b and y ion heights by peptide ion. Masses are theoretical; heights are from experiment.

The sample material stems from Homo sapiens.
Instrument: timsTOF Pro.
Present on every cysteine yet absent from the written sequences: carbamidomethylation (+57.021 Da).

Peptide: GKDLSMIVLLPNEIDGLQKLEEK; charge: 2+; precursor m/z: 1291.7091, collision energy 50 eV
405.198 728 y3
501.267 525 b5
518.282 169 y4
632.307 880 b6
646.377 372 y5
745.391 948 b7
774.436 186 y6
844.460 999 b8
944.541 169 y8
957.544 406 b9
1059.568 356 y9
1070.628 542 b10
1301.695 660 y11

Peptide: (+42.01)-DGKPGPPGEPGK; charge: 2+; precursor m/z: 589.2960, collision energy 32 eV
430.230 442 y4
487.251 999 y5
594.288 210 b6
691.341 507 b7
738.378 261 y8
748.362 492 b8
835.431 275 y9
963.526 80 y10
1031.479 261 b11

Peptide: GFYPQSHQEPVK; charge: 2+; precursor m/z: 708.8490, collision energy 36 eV
246.181 590 y2
343.234 786 y3
737.394 573 y6
817.363 180 b7
824.426 999 y7
952.485 999 y8
1049.537 360 y9

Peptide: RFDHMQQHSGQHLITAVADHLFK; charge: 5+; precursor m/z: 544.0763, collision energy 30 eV
278.635 285 b4++
294.181 246 y2
407.265 296 y3
408.185 514 b6++
419.204 999 b3
450.751 151 y8++
501.274 73 y9++
540.743 229 b8++
544.324 257 y4
556.263 279 b4
584.259 206 b9++
612.770 268 b10++
614.358 290 y11++
659.351 151 y5
676.799 368 b11++
682.888 329 y12++
687.303 257 b5
730.388 363 y6
745.329 508 b12++
775.428 128 y14++
801.871 312 b13++
815.362 179 b6
829.457 357 y7
858.413 123 b14++
887.473 312 y16++
900.494 134 y8
943.420 173 b7
944.455 123 b16++
1001.541 61 y9
1114.625 156 y10
1352.591 123 b11

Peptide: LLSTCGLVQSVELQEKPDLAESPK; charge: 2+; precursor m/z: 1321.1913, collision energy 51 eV
331.198 958 y3
531.277 958 y5
575.286 416 b5
644.361 916 y6
745.391 874 b7
844.460 833 b8
856.441 416 y8
1158.619 999 b11
1354.721 416 y12